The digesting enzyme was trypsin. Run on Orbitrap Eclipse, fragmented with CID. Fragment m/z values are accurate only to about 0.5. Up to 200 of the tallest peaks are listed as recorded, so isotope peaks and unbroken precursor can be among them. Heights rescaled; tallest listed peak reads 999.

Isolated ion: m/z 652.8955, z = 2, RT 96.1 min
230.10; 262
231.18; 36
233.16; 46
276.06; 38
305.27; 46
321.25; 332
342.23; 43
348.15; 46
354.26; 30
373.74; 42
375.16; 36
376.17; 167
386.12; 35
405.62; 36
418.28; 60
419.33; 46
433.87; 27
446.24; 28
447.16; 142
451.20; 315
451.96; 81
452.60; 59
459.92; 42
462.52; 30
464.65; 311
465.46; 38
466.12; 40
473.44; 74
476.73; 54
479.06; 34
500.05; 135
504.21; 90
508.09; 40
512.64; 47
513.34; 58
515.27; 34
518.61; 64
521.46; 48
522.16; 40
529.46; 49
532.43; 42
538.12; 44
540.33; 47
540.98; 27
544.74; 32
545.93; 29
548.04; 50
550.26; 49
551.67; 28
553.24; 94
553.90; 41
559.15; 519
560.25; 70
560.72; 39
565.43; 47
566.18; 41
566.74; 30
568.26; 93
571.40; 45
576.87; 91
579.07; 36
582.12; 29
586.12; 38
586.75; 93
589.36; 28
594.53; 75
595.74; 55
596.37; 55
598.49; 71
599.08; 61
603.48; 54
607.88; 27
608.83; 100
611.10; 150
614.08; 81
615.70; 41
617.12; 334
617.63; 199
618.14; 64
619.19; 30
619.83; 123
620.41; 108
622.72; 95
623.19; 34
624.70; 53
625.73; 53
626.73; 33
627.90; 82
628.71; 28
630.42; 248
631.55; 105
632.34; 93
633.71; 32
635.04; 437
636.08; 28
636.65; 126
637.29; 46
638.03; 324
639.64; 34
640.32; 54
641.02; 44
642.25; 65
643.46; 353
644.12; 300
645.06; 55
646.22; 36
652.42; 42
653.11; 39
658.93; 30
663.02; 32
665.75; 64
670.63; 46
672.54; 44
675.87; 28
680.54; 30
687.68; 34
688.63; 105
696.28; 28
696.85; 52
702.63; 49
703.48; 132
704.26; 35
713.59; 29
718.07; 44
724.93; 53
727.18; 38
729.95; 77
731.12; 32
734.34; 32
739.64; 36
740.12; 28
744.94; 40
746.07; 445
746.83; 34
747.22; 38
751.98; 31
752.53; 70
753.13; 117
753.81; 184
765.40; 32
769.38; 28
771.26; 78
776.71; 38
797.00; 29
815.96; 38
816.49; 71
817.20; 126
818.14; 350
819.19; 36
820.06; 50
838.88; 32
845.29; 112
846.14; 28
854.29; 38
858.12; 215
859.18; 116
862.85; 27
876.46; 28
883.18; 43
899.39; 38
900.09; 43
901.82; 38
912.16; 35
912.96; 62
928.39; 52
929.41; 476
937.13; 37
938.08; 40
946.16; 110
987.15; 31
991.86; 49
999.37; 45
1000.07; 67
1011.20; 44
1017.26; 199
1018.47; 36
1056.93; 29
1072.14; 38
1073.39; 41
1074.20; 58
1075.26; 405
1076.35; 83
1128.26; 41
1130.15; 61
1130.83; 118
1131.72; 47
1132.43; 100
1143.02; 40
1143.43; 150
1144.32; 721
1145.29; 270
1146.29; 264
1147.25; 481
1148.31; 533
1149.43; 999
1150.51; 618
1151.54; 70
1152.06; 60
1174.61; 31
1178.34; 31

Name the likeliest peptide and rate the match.
1. [+304.2071]-AAGLEVTAIR, 0.99

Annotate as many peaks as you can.
376.17 is b1 | 447.16 is b2 | 504.21 is b3 | 559.15 is y5 | 560.25 is y5+i | 617.12 is b4 | 643.46 is precursor-18^2 | 746.07 is b5 | 845.29 is b6 | 846.14 is b6+i | 858.12 is y8 | 859.18 is y8+i | 929.41 is y9 | 946.16 is b7 | 1017.26 is b8

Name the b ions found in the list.
b1, b2, b3, b4, b5, b6, b7 and b8.

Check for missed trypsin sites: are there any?
Zero.

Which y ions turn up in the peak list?
y5, y8 and y9.